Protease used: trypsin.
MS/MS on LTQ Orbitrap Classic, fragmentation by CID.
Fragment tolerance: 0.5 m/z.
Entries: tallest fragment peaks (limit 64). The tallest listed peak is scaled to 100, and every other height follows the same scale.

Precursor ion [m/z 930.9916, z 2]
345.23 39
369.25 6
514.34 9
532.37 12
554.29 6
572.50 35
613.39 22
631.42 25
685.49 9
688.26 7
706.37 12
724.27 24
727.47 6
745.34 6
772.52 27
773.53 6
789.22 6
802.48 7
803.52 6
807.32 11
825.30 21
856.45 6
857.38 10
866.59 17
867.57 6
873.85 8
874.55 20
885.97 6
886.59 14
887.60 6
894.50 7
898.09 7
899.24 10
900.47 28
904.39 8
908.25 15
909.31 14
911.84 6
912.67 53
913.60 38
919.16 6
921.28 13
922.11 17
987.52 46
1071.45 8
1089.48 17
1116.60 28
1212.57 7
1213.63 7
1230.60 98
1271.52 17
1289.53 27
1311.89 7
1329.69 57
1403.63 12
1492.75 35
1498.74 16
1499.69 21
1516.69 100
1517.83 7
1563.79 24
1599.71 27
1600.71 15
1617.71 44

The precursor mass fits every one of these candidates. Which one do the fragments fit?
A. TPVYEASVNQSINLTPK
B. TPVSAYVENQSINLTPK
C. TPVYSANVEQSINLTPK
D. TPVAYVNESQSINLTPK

TPVAYVNESQSINLTPK, candidate D.

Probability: 0.99
Peak assignments: 1516.69 b14; 1230.60 y11; 1329.69 y12; 987.52 y9; 1617.71 b15; 345.23 y3; 1492.75 y13; 572.50 y5; 1116.60 y10; 900.47 y8; 772.52 y7; 1599.71 b15-H2O; 1289.53 b12; 631.42 b6; 1563.79 y14; 613.39 b6-H2O; 1499.69 b14-NH3; 874.55 b8; 922.11 p-H2O++; 1089.48 b10; 1271.52 b12-H2O; 1498.74 b14-H2O; 1600.71 b15-H2O isotope; 532.37 b5; 1403.63 b13; 857.38 b8-NH3; 685.49 y6; 514.34 b5-H2O; 1071.45 b10-H2O; 1213.63 y11-NH3; 1517.83 b14 isotope; 1212.57 y11-H2O; 745.34 b7; 773.53 y7 isotope; 727.47 b7-H2O; 554.29 y5-H2O; 369.25 b4; 856.45 b8-H2O